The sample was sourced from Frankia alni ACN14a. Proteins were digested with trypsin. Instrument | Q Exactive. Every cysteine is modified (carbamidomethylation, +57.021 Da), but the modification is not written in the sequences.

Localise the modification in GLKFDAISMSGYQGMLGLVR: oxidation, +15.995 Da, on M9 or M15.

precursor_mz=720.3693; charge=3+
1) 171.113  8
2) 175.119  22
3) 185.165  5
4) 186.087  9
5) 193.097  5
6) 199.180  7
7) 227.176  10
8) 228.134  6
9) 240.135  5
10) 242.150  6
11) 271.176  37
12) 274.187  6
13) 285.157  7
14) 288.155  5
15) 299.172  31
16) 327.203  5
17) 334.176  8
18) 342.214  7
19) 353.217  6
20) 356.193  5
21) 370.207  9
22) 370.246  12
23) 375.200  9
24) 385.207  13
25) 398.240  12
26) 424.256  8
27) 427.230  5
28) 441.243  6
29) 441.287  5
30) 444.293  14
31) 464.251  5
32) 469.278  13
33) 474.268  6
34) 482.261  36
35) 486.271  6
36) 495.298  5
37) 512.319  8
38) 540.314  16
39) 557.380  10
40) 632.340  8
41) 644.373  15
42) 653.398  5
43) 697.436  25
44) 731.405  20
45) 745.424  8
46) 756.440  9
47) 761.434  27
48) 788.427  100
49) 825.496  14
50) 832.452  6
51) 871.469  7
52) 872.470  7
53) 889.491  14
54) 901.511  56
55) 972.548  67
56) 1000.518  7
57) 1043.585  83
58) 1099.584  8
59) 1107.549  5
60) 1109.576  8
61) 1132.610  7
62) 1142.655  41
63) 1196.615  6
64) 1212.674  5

So it is M15: GLKFDAISMSGYQGM(ox)LGLVR. A fit to y7 at 761.434, y8 at 889.491 and y10 at 1109.576 is obtained with M15 and not with M9.

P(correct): 99%
Fragment matches: b2 at 171.11, y1 at 175.12, y2 at 274.19, y3-NH3 at 370.25, y4 at 444.29, y5 at 557.38, b6 at 632.34, y7-CH4SO at 697.44, b7 at 745.42, y7 at 761.43, y8-CH4SO at 825.50, b8 at 832.45, y8-NH3 at 872.47, y8 at 889.49, b11 at 1107.55, y10 at 1109.58, y11-CH4SO at 1132.61, y11 at 1196.62
Another precursor seems to contribute: AGGIVAALGSGLVAER [z=2] - b3 at 186.09, b4 at 299.17, y3 at 375.20, b5 at 398.24, b6 at 469.28, y4 at 474.27, b7 at 540.31, y6 at 644.37, b8 at 653.40, y7 at 731.41, y8 at 788.43, y9 at 901.51, y10 at 972.55, y11 at 1043.59, y12 at 1142.66